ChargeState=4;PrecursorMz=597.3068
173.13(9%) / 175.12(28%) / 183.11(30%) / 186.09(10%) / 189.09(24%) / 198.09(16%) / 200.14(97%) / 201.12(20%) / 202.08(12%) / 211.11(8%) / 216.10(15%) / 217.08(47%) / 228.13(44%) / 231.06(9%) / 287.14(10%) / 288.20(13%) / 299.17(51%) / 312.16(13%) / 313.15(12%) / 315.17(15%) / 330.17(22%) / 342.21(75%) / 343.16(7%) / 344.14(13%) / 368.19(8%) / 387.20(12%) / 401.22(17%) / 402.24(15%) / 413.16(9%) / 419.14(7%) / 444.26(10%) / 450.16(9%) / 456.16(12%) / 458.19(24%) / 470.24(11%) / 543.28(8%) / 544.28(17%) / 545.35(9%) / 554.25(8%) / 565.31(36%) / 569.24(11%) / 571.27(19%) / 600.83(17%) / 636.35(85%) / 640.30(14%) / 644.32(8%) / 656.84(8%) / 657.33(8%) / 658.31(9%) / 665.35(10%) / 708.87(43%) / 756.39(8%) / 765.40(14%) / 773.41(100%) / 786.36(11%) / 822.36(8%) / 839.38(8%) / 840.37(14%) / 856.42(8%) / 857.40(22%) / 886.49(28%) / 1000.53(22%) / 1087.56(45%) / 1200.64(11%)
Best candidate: NLDN[+0.9840]LSQALSELSNLHAYNLR
Assignment confidence: strong, 90%
Other contenders: N[+0.9840]LDNLSQALSELSNLHAYNLR (very weak, 5%)
Mods: deamidation on N4 | Molecular formula: C102H164N30O36 | Error: +2.4 ppm | Share of listed intensity explained: 79% | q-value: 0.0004 | Taxon: Taeniopygia guttata | Order not shown by the fragments: N1-L2
Peak annotations, assuming the first:
m/z 173.13: int(LS-28)
m/z 175.12: y1
m/z 183.11: int(LS-18)
m/z 189.09: int(SE-28)
m/z 198.09: int(SQ-18)
m/z 200.14: a2
m/z 201.12: int(LS)
m/z 202.08: int(SN)
m/z 211.11: b2-17
m/z 216.10: int(SQ)
m/z 217.08: int(SE)
m/z 228.13: b2
m/z 231.06: int(DN[+0.9840])
m/z 287.14: int(SQA)
m/z 288.20: y2
m/z 312.16: int(LSE-18)
m/z 315.17: a3
m/z 330.17: int(LSE)
m/z 343.16: b3
m/z 344.14: int(LDN[+0.9840])
m/z 387.20: y6^2+
m/z 402.24: y3
m/z 458.19: b4
m/z 543.28: a5
m/z 544.28: y9^2+
m/z 554.25: b5-17
m/z 565.31: y4
m/z 571.27: b5
m/z 600.83: y10^2+
m/z 636.35: y5
m/z 640.30: b6-18
m/z 656.84: y11-17^2+
m/z 658.31: b6
m/z 665.35: y11^2+
m/z 708.87: y12^2+
m/z 756.39: y6-17
m/z 765.40: y13^2+
m/z 773.41: y6
m/z 786.36: b7
m/z 839.38: b8-18
m/z 840.37: b8-17
m/z 857.40: b8
m/z 886.49: y7
m/z 1000.53: y8
m/z 1087.56: y9
m/z 1200.64: y10

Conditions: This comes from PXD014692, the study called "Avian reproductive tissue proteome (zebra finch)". Material from Taeniopygia guttata was analysed. The study characterises the germline-restricted chromosome (GRC) of the zebra finch and tests whether GRC-linked gene paralogs are translated. Testes from seven males and ovaries from two females were analysed by gel-fractionated shotgun proteomics, searching for peptides specific to GRC-linked versus autosomal paralogs. Sample conditions: run type: fraction series; extract: RIPA buffer protein extract, SDS-PAGE in-gel tryptic digest. Enzymatic digestion was performed using trypsin. Instrument and fragmentation method: Q Exactive, HCD.